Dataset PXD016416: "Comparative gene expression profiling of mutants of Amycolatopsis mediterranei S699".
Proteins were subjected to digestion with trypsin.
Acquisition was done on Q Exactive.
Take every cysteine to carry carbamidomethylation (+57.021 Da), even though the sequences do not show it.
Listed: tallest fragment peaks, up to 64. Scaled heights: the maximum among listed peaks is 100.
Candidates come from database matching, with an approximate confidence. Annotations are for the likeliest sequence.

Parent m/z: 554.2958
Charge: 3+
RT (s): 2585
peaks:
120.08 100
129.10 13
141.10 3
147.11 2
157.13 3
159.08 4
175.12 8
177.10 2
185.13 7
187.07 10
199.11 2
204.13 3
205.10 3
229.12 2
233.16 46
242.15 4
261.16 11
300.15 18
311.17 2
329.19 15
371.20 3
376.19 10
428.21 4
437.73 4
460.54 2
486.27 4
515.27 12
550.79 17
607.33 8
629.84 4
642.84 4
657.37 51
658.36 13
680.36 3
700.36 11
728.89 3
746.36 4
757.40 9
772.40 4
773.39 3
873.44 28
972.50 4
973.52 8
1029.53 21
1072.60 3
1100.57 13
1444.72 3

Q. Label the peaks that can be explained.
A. 120.08 imm(F); 129.10 y1-H2O; 147.11 y1; 177.10 a2; 204.13 y2; 205.10 b2; 242.15 int(GLA); 329.19 y4-NH3; 437.73 y9++; 486.27 int(TWVV); 629.84 y12++; 680.36 y13++; 728.89 y14++; 746.36 y8; 757.40 y15++; 973.52 y10; 1072.60 y11

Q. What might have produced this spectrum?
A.
- FGPTWVVKDDGLAAGK, 0.99
Further peaks fit a co-eluting peptide: FLDALAGVTDPEQKR, charge 3, m/z 553.96; its peaks: 175.12 y1; 261.16 b2; 376.19 b3; 657.37 y5; 873.44 y7; 972.50 y8; 1029.53 y9